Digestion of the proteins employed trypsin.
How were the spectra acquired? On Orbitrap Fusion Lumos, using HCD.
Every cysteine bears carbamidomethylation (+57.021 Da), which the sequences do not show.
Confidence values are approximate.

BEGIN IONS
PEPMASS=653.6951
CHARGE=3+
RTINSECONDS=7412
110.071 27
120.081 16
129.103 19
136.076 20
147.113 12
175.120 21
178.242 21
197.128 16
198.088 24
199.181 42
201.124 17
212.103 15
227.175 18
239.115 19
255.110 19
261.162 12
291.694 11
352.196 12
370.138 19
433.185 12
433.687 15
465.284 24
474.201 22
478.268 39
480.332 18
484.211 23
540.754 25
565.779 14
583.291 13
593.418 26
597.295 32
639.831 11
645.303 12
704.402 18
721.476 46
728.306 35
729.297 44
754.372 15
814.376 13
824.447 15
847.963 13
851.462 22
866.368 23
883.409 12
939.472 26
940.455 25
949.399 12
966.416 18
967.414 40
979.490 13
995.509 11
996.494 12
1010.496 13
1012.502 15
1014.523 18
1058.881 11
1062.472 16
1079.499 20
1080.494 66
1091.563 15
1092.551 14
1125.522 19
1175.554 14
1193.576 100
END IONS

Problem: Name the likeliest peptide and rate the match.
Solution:
* RPILIQIGGAGEFEPFSK, very strong

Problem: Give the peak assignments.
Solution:
y1 147.113
y4 478.268
y6 754.372
y7 883.409
y8 940.455
y11 1125.522
b4 480.332
b5 593.418
b6 721.476
y1-H2O 129.103
b3-H2O++ 175.120
immonium F 120.081

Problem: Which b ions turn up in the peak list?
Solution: b4, b5 and b6.